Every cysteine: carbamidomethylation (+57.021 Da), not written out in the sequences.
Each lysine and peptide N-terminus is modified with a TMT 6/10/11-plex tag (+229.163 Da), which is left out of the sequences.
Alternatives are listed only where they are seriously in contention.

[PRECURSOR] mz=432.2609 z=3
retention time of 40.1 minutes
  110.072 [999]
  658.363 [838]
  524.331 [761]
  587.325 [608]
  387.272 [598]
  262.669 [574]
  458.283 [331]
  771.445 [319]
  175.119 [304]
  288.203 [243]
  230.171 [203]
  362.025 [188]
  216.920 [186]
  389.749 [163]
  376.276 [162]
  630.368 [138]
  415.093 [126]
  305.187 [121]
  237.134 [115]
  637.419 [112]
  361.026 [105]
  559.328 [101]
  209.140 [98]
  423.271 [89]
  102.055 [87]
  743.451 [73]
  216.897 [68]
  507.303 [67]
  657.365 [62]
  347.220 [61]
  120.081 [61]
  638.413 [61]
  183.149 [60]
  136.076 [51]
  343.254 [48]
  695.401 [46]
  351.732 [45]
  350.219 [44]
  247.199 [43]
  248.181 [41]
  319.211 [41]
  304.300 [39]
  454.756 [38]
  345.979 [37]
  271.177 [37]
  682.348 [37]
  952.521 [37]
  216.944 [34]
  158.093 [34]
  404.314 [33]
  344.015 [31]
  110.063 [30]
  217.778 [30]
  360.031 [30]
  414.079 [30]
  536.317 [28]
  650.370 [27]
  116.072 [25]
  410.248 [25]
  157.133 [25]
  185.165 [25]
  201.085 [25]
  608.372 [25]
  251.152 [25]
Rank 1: LDEAIHVLR (secure)
Precursor mass error: +0.1 ppm
Bonds covered: 8 of 8
Protein match: Transcription factor E2-alpha (Tcf3, P21677)
Protein positions: 392-400
Species: Rattus norvegicus
Residues the ladder does not order: none
Interpreted peaks:
* 110.07 = imm(H)
* 658.36 = b4
* 524.33 = y4
* 587.33 = b3
* 387.27 = y3
* 262.67 = y4++
* 458.28 = b2
* 771.45 = b5
* 175.12 = y1
* 288.20 = y2
* 230.17 = cleaved tag
* 630.37 = a4
* 237.13 = int. HV
* 637.42 = y5
* 559.33 = a3
* 209.14 = int. HV-CO
* 102.06 = imm(E)
* 743.45 = a5
* 507.30 = y4-NH3
* 343.25 = b1
* 350.22 = int. IHV
* 319.21 = y5++
* 454.76 = b6++
* 271.18 = y2-NH3
* 952.52 = y8
* 158.09 = y1-NH3
* 410.25 = y7-H2O++
* 201.09 = int. EA
* 251.15 = int. IH

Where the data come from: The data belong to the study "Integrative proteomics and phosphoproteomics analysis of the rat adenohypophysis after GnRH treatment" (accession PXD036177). The sample analysed here came from Rattus norvegicus. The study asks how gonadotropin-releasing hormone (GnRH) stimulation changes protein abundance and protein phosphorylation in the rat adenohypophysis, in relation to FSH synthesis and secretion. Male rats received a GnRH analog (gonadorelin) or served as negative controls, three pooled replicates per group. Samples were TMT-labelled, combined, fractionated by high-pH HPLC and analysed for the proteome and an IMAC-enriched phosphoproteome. enzyme=trypsin. MS instrument: Q Exactive HF | fragmentation: HCD.